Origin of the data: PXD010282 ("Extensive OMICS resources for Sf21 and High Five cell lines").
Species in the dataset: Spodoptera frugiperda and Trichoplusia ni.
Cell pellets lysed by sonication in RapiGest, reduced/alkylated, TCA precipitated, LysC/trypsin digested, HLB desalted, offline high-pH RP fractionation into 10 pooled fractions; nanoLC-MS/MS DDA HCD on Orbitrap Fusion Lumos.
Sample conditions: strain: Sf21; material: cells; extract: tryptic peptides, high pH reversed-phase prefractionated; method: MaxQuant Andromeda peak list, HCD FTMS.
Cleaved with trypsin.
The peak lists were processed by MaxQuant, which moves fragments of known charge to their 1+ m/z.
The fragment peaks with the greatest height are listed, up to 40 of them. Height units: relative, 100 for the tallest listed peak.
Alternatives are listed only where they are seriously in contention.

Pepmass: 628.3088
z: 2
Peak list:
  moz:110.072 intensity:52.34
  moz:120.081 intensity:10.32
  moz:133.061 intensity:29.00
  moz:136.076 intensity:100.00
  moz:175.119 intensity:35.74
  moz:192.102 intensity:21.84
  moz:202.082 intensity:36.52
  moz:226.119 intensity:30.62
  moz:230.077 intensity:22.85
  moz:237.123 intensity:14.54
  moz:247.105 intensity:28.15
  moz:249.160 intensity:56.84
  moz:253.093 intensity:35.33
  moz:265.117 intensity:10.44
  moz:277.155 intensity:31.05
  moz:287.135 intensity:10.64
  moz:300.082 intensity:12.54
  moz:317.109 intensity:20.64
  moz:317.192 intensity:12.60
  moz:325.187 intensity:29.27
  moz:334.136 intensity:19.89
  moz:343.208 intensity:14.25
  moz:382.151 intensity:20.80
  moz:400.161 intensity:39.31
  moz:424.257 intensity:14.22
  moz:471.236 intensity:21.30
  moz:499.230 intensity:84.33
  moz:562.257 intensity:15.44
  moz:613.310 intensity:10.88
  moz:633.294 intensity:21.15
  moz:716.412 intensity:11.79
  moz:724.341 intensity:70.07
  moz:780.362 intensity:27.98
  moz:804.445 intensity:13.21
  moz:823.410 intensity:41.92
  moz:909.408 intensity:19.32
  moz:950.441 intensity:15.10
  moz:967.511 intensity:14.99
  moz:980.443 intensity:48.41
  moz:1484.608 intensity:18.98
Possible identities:
1. HDFVPQVVSNN (99%)
Modified residues: none
Chemical formula: C55H82N16O18
Calculated monoisotopic mass: 1254.5993 Da
Bond coverage: 8 of 10
Residues the ladder does not order: H1-D2, P5-Q6
Labelled peaks: immonium H = 110.07 | immonium F = 120.08 | y1 = 133.06 | internal SN = 202.08 | internal PQ = 226.12 | y2-NH3 = 230.08 | y2 = 247.11 | b2 = 253.09 | y3-NH3 = 317.11 | internal VPQ = 325.19 | y3 = 334.14 | b3-H2O = 382.15 | b3 = 400.16 | internal VPQV = 424.26 | a4 = 471.24 | b4 = 499.23 | b6 = 724.34 | b7 = 823.41